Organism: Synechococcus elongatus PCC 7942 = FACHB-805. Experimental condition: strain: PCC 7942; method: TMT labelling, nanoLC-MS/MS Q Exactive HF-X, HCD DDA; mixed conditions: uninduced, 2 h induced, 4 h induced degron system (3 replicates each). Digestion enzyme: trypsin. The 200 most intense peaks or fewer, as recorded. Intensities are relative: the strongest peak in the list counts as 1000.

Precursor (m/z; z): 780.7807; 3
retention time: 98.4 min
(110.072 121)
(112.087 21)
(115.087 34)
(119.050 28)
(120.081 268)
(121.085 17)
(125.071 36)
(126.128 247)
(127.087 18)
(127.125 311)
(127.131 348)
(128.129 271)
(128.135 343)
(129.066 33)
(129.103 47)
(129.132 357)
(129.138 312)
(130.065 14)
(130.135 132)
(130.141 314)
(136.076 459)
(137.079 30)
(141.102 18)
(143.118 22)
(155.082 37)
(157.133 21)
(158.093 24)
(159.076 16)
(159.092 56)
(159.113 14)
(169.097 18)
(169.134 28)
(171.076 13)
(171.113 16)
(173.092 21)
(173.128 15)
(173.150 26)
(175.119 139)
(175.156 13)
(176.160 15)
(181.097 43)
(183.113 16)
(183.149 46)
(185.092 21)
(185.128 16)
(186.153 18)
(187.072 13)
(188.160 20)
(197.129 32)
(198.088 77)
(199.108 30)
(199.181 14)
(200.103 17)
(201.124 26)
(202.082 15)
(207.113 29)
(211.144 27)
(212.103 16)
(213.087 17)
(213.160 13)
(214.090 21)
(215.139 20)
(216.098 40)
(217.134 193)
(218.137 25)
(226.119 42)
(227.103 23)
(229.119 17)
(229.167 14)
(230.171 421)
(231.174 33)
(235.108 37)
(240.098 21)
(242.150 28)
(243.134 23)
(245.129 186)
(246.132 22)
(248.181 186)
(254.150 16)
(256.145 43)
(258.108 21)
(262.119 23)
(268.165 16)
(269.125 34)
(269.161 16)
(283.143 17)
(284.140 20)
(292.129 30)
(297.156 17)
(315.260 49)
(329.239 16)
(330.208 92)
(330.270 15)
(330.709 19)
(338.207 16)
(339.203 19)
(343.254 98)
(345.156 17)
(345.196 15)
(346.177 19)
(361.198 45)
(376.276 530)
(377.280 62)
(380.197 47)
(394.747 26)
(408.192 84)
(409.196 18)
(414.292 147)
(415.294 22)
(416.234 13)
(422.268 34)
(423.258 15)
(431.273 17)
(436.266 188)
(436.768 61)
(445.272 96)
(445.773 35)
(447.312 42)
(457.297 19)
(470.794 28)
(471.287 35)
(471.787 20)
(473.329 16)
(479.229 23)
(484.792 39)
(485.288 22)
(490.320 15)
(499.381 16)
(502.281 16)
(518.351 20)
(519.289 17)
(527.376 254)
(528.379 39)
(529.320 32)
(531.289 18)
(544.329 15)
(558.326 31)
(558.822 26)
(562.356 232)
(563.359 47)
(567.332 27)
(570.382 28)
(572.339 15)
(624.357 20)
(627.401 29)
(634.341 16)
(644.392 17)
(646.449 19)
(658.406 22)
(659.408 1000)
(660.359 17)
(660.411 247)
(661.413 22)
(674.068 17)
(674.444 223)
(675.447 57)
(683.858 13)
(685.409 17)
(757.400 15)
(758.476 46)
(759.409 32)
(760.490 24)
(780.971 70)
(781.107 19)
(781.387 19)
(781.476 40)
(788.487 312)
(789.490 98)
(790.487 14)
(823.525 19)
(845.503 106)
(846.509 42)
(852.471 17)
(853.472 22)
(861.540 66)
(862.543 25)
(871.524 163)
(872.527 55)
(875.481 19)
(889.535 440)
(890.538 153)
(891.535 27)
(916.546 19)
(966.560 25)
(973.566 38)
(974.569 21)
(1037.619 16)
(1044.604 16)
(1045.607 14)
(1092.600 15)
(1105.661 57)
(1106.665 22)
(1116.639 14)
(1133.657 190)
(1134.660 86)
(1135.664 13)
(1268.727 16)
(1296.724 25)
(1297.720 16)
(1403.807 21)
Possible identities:
1. (+229.16)-IALFNTPFYAGASVPWK(+229.16) 99%
Mods: a TMT 6/10/11-plex tag on the N-terminus and a TMT 6/10/11-plex tag on K17
Molecular formula: C109[13C]8H172N22[15N]2O26
Calculated mass: 2339.3084 Da
Matched intensity: 77%
Backbone bonds with an ion: 15 of 16
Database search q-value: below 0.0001
Peak annotations: 376.276: y1+, 562.356: y2+, 659.408: y3+, 330.208: y3++, 758.476: y4+, 845.503: y5+, 423.258: y5++, 916.546: y6+, 973.566: y7+, 1044.604: y8+, 343.254: b1+, 414.292: b2+, 527.376: b3+, 674.444: b4+, 788.487: b5+, 889.535: b6+, 1133.657: b8+, 1296.724: b9+, 871.524: b6-H2O+, 1116.639: b8-NH3+, 315.260: a1+, 499.381: a3+, 646.449: a4+, 760.490: a5+, 861.540: a6+, 1105.661: a8+, 1268.727: a9+, 129.066: int AG, 157.133: int AL-CO, 159.076: int AS, 169.134: int VP-CO, 171.113: int TP-CO, 181.097: int TP-H2O, 185.128: int AL, 197.129: int VP, 198.088: int NT-H2O, 199.108: int TP, 200.103: int AGA, 207.113: int YA-CO, 216.098: int NT, 217.134: int PF-CO, 235.108: int YA, 245.129: int PF, 256.145: int PW-CO, 262.119: int FN, 284.140: int PW, 292.129: int YAG, 346.177: int TPF, 408.192: int PFY, 479.229: int PFYA, 120.081: Imm-F, 136.076: Imm-Y, 159.092: Imm-W, 230.171: cleaved tag, 126.128: tag reporter, 127.125: tag reporter, 127.131: tag reporter, 128.129: tag reporter, 128.135: tag reporter, 129.132: tag reporter, 129.138: tag reporter, 130.135: tag reporter, 130.141: tag reporter, 121.085: Imm-F iso1, 137.079: Imm-Y iso1, 218.137: int PF-CO iso1, 231.174: cleaved tag iso1, 246.132: int PF iso1, 330.709: y3++ iso1, 377.280: y1+ iso1, 409.196: int PFY iso1, 415.294: b2+ iso1, 528.379: b3+ iso1, 563.359: y2+ iso1, 660.411: y3+ iso1, 661.413: y3+ iso2, 675.447: b4+ iso1, 789.490: b5+ iso1, 790.487: b5+ iso2, 846.509: y5+ iso1, 862.543: a6+ iso1, 872.527: b6-H2O+ iso1, 890.538: b6+ iso1, 891.535: b6+ iso2, 974.569: y7+ iso1, 1045.607: y8+ iso1, 1106.665: a8+ iso1, 1134.660: b8+ iso1, 1135.664: b8+ iso2, 1297.720: b9+ iso1